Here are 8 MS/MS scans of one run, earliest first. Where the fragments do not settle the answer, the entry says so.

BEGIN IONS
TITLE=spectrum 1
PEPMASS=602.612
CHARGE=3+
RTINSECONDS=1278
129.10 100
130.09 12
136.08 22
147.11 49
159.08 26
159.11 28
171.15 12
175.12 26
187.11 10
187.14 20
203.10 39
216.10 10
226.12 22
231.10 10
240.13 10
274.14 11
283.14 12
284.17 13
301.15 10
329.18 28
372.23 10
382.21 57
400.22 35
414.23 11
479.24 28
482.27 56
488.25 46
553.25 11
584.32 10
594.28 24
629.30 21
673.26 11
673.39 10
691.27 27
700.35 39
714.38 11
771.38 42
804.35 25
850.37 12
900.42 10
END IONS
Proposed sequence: TGC(+57.02)DKEITEAAM(+15.99)PTHK via the M+1 peak (confident, 99%)
Peak assignments: y1-H2O 129.10; y1-NH3 130.09; y1 147.11; b2 159.08; y2 284.17; y4 482.27; b10^2 553.25; y5 629.30; b6-H2O 673.26; b6 691.27; y6 700.35; y7 771.38; b7 804.35; y8 900.42

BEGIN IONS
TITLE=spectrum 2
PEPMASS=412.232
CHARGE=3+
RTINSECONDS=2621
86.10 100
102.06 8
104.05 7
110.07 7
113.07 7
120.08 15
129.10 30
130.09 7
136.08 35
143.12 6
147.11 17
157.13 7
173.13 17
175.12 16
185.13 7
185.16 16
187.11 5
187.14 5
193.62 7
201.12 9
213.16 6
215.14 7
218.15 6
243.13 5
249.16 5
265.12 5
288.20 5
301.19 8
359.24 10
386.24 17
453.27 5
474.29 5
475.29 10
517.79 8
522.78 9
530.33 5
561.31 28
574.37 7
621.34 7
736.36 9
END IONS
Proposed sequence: unknown

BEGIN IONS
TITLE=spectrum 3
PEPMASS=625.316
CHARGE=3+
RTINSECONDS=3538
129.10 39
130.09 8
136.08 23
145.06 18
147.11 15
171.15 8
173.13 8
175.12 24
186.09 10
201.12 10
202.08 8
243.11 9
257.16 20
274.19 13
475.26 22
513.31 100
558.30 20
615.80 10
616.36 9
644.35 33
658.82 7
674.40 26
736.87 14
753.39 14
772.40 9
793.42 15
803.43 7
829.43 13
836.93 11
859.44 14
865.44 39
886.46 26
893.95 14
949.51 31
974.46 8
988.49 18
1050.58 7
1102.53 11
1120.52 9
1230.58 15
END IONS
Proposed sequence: AGSWKELNEVTDVYIK plus a sodium ion in place of a proton (+21.982 Da), site not determined (tentative, 40%)
Peak assignments: y1-H2O 129.10; y1-NH3 130.09; imm(Y) 136.08; y1 147.11; y12^2 736.87; b7 772.40; y7 859.44; b8 886.46; y8 988.49; y9 1102.53

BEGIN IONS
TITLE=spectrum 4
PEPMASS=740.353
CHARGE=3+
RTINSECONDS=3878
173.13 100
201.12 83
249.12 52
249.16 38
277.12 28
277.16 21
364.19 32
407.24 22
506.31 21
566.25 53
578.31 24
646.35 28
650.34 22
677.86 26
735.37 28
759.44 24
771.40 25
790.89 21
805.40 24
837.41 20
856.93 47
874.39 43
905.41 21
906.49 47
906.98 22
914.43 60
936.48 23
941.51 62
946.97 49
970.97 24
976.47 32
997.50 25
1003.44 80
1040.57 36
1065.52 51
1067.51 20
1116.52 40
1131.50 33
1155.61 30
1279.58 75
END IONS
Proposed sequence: EFIDDQDAGAPHFKELQEK via the M+2 peak (fairly confident, 90%)
Peak assignments: a2 249.12; b2 277.12; y9^2 578.31; y12^2 677.86; y13^2 735.37; y14-NH3^2 790.89; y15^2 856.93; y16^2 914.43; y17^2 970.97; y9 1155.61

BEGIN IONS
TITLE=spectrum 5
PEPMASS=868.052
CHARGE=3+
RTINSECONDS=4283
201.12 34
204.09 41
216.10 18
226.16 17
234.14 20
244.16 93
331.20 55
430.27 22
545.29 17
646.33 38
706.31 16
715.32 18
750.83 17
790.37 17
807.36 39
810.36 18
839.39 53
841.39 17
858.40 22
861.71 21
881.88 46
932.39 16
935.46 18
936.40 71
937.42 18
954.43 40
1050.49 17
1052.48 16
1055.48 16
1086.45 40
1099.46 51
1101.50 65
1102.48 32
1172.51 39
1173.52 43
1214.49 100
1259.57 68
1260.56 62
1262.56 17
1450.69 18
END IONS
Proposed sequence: YREETQEYDKSAFDYMDVSPK via the M+1 peak (confident, 99%)
Peak assignments: y2-H2O 226.16; y2 244.16; y3 331.20; y4 430.27; y5 545.29; b11-H2O^2 706.31; b11^2 715.32; b12^2 750.83; b6 807.36; y7 839.39; precursor-H2O^3 861.71; b14^2 881.88; b7 936.40; y8 954.43; b17^2 1086.45; b8 1099.46; y9 1101.50; y10 1172.51; y10 13C 1173.52; b9 1214.49; y11 1259.57

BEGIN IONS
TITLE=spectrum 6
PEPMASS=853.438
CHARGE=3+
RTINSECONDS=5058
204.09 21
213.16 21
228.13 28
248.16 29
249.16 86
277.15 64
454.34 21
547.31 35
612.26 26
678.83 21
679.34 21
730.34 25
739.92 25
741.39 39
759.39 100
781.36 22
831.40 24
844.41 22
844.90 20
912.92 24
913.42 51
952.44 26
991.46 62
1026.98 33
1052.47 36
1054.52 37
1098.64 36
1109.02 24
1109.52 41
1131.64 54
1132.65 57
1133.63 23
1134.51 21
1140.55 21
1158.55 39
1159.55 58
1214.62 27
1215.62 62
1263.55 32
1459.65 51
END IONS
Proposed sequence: KLVLSLGYSHPVEMEDPDGIETK via the M+1 peak (fairly confident, 90%)
Peak assignments: y2 248.16; b4 454.34; y5 547.31; y13^2 730.34; y7-H2O 741.39; y7 759.39; y17^2 952.44; y19^2 1052.47; b10 1098.64; y20^2 1109.02; y20^2 13C 1109.52; y10 1134.51; y21^2 1158.55; y11 1263.55; y13 1459.65

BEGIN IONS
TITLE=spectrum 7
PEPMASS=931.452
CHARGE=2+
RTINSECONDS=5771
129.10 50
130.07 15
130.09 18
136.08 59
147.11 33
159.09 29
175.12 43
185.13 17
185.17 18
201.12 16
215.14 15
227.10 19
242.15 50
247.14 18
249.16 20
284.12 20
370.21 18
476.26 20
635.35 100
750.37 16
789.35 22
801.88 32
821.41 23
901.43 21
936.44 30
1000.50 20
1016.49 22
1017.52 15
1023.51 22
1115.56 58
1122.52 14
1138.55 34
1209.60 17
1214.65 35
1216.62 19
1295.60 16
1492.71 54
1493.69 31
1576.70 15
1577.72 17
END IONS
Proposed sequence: IQQPDAAN(+0.98)GYVLDGFPR (fairly confident, 85%)
Peak assignments: imm(Y) 136.08; y1 175.12; b2 242.15; int(PDA) 284.12; b3 370.21; y4 476.26; y15-H2O^2 801.88; y9 1023.51; y10 1138.55; y11 1209.60; y14 1492.71

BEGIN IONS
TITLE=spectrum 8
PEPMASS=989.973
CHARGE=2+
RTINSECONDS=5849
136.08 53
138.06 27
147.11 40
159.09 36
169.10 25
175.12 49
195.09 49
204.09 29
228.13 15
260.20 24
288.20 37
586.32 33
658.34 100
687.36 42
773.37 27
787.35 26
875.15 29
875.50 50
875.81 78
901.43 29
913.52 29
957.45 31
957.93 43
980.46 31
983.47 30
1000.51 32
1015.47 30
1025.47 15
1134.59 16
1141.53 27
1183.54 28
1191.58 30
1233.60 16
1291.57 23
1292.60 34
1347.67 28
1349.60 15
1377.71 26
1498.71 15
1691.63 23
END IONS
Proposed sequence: HGWSYGVFEIDTPENVK via the M+1 peak (fairly confident, 90%)
Peak assignments: imm(Y) 136.08; y1 147.11; imm(W) 159.09; b2 195.09; y5 586.32; y6 687.36; b7 787.35; precursor-H2O^2 980.46; y10 1191.58; b11 1291.57; y12 1347.67

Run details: For digestion, trypsin was used.